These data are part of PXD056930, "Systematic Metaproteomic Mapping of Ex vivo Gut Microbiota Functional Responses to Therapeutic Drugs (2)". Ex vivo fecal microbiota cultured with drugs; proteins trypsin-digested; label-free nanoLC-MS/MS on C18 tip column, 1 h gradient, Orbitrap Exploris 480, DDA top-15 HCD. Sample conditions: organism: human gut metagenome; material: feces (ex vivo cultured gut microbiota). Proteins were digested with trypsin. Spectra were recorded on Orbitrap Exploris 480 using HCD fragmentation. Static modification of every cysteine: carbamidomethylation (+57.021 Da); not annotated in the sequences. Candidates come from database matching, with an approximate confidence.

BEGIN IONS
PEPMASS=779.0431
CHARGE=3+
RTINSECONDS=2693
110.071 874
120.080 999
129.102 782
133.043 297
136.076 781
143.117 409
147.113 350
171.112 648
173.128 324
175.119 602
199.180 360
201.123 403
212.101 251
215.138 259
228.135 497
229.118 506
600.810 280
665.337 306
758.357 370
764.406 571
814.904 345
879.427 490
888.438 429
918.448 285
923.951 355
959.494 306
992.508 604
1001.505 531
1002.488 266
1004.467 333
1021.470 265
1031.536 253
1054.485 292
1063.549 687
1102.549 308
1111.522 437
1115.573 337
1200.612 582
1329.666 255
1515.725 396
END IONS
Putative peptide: IGGTCAFIDAEHALDVQYAQR (prob. 0.99)
Molecular formula: C101H155N29O33S | Monoisotopic mass: 2334.1063 Da | Matched intensity: 70% | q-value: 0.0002 | Measured neutral mass: 2334.107 Da | Order not shown by the fragments: T4-C5, D9-A10, Q17-Q20
Matched peaks: y1 175.119 | y5 665.337 | y6 764.406 | y7 879.427 | y8 992.508 | y9 1063.549 | y10 1200.612 | y10++ 600.810 | y11 1329.666 | y13 1515.725 | y13++ 758.357 | y14++ 814.904 | y15++ 888.438 | y16++ 923.951 | y18++ 1054.485 | y20++ 1111.522 | b2 171.112 | b3 228.135 | a2 143.117 | int. ID-CO 201.123 | int. ID 229.118 | imm. H 110.071 | imm. F 120.080 | imm. C(cam) 133.043 | imm. Y 136.076